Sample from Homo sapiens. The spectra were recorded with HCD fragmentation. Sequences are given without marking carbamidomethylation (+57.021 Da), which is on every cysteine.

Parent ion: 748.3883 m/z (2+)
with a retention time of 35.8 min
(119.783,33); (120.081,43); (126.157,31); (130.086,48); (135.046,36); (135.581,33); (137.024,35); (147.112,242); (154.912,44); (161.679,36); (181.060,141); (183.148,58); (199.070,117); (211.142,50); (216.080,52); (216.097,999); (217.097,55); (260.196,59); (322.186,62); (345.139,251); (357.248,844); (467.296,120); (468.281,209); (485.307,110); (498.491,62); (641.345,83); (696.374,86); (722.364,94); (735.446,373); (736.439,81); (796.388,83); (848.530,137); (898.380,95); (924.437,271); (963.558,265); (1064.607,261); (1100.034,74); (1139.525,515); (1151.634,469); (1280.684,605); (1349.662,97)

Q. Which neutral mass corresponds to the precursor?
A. 1494.762 Da; that is (m/z − 1.00728) times 2.

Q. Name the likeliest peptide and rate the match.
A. SQESTDIHLQPLK [confident]

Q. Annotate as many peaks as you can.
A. y(1)+ +K (147.112), y(2)+ +L (260.196), y(3)+ +P (357.248), y(4)+ +Q (485.307), y(6)+ +HL (735.446), y(7)+ +I (848.530), y(8)+ +D (963.558), y(9)+ +T (1064.607), y(10)+ +S (1151.634), y(11)+ +E (1280.684), b(2)+ +SQ (216.097), b(3)+ +E (345.139), b(8)+ (898.380), b(10)+ +LQ (1139.525), b(12)+ +PL (1349.662), y(1)-NH3+ (130.086), y(4)-H2O+ (467.296), y(4)-NH3+ (468.281), b(2)-NH3+ (199.070), int(PL-CO) (183.148), int(PL) (211.142)